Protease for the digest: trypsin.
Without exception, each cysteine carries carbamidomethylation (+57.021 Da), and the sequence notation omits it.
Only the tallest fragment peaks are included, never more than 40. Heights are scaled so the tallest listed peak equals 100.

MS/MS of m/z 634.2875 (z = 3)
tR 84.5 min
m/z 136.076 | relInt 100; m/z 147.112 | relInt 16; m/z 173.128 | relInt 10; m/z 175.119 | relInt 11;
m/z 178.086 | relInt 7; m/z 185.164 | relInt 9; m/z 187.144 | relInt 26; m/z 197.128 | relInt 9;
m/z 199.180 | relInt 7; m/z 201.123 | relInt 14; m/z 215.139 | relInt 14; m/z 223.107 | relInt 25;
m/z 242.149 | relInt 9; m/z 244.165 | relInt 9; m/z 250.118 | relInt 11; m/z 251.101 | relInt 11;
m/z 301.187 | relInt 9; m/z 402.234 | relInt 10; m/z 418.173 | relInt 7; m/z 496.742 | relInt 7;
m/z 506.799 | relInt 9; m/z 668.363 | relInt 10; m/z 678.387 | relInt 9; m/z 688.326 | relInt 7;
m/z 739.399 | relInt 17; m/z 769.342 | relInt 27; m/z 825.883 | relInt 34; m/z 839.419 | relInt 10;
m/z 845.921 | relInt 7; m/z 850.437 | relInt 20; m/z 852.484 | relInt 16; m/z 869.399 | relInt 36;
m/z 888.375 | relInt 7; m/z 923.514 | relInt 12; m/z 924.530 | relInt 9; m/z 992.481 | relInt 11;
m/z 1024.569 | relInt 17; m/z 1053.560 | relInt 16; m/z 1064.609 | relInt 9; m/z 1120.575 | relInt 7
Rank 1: YSISNTAEYGDYITGPK and a sodium ion in place of a proton (+21.982 Da), position not fixed by the fragments [90%]
Assigned peaks: 136.076: immonium Y, 147.112: y1, 173.128: SI-CO internal, 187.144: IT-CO internal, 197.128: IT-H2O internal, 201.123: SI internal, 215.139: IT internal, 223.107: a2, 244.165: y2, 251.101: b2, 301.187: y3, 402.234: y4, 678.387: y6, 769.342: y14^2, 825.883: y15^2, 850.437: y8, 869.399: y16^2, 888.375: b8